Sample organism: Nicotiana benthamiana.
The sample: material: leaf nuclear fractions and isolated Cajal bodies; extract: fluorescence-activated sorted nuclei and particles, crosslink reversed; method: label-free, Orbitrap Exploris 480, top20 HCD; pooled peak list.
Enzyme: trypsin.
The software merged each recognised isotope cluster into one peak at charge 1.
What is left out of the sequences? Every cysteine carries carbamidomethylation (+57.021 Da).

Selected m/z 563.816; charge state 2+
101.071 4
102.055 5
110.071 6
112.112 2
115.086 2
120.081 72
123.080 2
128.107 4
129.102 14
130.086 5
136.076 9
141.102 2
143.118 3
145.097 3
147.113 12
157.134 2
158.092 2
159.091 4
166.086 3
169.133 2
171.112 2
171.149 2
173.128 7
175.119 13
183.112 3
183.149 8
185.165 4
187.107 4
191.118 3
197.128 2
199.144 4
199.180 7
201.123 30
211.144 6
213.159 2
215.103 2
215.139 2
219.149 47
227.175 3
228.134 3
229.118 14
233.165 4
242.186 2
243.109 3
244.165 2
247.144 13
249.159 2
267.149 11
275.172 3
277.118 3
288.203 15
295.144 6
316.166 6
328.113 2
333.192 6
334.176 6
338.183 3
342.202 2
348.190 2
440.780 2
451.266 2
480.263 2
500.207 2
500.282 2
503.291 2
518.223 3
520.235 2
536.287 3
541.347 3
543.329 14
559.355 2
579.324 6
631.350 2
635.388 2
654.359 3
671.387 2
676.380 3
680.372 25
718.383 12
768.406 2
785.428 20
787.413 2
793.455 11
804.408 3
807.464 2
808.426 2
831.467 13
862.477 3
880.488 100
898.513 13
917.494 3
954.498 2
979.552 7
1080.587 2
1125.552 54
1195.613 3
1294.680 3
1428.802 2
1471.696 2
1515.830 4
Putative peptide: FVSITQLYR
Probability: 99%
Modified residues: none
Elemental formula: C53H83N13O14
Calculated mass: 1125.6182 Da
Stretches of unproven order: none
Fragment assignments: 175.119 (y1); 338.183 (y2); 451.266 (y3); 579.324 (y4); 680.372 (y5); 793.455 (y6); 880.488 (y7); 979.552 (y8); 247.144 (b2); 334.176 (b3); 158.092 (y1-NH3); 862.477 (y7-H2O); 316.166 (b3-H2O); 219.149 (a2); 173.128 (internal SI-CO); 183.112 (internal SI-H2O); 187.107 (internal VS); 197.128 (internal IT-H2O); 201.123 (internal SI); 215.139 (internal IT); 101.071 (imm Q); 120.081 (imm F); 136.076 (imm Y)